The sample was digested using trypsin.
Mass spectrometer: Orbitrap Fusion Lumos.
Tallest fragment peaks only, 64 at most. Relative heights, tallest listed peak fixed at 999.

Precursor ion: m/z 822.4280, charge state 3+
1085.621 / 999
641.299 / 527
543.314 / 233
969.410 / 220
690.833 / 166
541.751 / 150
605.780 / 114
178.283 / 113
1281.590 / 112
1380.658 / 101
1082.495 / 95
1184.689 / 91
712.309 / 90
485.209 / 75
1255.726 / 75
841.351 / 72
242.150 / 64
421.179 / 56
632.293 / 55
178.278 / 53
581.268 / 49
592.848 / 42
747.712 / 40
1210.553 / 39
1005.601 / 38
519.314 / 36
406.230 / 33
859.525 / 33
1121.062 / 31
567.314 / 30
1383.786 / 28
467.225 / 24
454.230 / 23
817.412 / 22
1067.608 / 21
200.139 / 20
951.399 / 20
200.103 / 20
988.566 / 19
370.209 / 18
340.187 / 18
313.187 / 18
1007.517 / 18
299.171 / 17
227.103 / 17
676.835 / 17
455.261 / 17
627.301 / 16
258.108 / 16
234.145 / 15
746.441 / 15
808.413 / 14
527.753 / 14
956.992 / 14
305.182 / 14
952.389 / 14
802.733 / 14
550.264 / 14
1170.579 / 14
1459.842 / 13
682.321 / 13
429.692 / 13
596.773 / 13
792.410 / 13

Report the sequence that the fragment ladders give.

Precursor record: m/z 822.4280 | charge 3+ | neutral mass 2464.262 Da.

y ladder from the C-terminus, baseline water + proton = 19.018:
y2 234.145: +215.127 = a gap (could be K + S, in either order)
y3 305.182: +71.037 = A
y4 406.230: +101.048 = T
y5 519.314: +113.084 = L/I
y7 746.441: +227.127 = a gap (could be A + R, or L/I + N, or Q + V, in either order)
y8 859.525: +113.084 = L/I
y9 988.566: +129.041 = E
y10 1085.621: +97.055 = P
y11 1184.689: +99.068 = V
y12 1255.726: +71.037 = A
y13 1383.786: +128.060 = Q
MH+ exceeds the last y ion by 1081.48, corresponding to a gap, not read here

b series, reading in from the N-terminus, initial value a proton (1.007):
b? 467.225: +466.218 = a gap, not read here
b? 581.268: +114.043 = N
b? 712.309: +131.041 = M
b? 841.351: +129.042 = E
b? 969.410: +128.059 = Q
b? 1082.495: +113.085 = L/I
b? 1210.553: +128.058 = Q
b? 1281.590: +71.037 = A
b? 1380.658: +99.068 = V

Sequence with mass gaps: [gap 466.218]NMEQLQAVPEL[gap 227.127]LTA[gap 215.127]. Any L could be I.

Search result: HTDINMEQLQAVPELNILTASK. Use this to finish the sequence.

HTDI weighs 466.218, for the gap of 466.218.
NI weighs 227.127, for the gap of 227.127.
SK weighs 215.127, for the gap of 215.127.
Whole peptide: calculated 2464.263 Da, measured 2464.262.

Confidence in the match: 99%
Peaks accounted for: 200.10 -> internal QA; 227.10 -> internal PE; 234.15 -> y2; 242.15 -> internal QL; 258.11 -> internal EQ; 299.17 -> internal QAV; 305.18 -> y3; 313.19 -> internal LQA; 340.19 -> internal PEL; 370.21 -> internal QLQ; 406.23 -> y4; 421.18 -> b7^2; 454.23 -> internal PELN; 467.23 -> b4; 485.21 -> b8^2; 519.31 -> y5; 541.75 -> b9^2; 543.31 -> y10^2; 567.31 -> internal PELNI; 581.27 -> b5; 592.85 -> y11^2; 596.77 -> b10-H2O^2; 605.78 -> b10^2; 632.29 -> b11-H2O^2; 641.30 -> b11^2; 682.32 -> b12-NH3^2; 690.83 -> b12^2; 712.31 -> b6; 746.44 -> y7; 841.35 -> b7; 859.53 -> y8; 951.40 -> b8-H2O; 952.39 -> b8-NH3; 969.41 -> b8; 988.57 -> y9; 1067.61 -> y10-H2O; 1082.50 -> b9; 1085.62 -> y10; 1184.69 -> y11; 1210.55 -> b10; 1255.73 -> y12; 1281.59 -> b11; 1380.66 -> b12; 1383.79 -> y13